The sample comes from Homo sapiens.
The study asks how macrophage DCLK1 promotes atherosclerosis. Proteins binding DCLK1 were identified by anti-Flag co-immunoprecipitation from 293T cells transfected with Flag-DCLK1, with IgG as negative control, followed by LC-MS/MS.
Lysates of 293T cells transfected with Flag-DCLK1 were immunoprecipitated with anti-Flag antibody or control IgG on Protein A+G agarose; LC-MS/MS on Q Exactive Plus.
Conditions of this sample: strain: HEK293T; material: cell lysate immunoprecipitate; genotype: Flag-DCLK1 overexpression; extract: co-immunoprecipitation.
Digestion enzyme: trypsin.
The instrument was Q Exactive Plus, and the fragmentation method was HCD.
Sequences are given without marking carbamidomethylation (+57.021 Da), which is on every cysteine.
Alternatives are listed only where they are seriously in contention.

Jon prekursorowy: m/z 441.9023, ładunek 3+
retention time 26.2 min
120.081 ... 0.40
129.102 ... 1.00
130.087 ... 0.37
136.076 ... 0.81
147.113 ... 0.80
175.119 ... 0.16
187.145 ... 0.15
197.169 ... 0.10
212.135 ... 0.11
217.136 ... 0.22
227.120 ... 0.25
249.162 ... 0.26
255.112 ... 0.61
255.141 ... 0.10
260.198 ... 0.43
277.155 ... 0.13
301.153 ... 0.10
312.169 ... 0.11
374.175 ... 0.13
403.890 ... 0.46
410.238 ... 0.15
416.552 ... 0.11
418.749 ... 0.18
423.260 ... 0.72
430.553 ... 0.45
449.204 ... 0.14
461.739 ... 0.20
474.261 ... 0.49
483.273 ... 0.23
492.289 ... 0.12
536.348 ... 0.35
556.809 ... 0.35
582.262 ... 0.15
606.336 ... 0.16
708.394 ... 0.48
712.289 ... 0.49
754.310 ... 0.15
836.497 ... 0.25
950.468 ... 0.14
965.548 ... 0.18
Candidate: NPFEKGDLYIK (99%)
Theoretical neutral mass: 1322.6871 Da
Error: -1.5 ppm
Share of listed intensity explained: 70%
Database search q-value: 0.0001
Species: Homo sapiens
Measured neutral mass: 1322.685 Da
Order not shown by the fragments: G6-D7
Ions assigned: immonium F = 120.08, y1-H2O = 129.10, y1-NH3 = 130.09, immonium Y = 136.08, y1 = 147.11, y3++ = 212.14, internal-LY-CO = 249.16, y2 = 260.20, internal-LY = 277.16, internal-KGD = 301.15, internal-PFE = 374.18, y10+++ = 403.89, y7-NH3++ = 410.24, y7++ = 418.75, y3 = 423.26, internal-GDLY = 449.20, y8-H2O++ = 474.26, y8++ = 483.27, y4 = 536.35, y9++ = 556.81, y6 = 708.39, y7 = 836.50, y8 = 965.55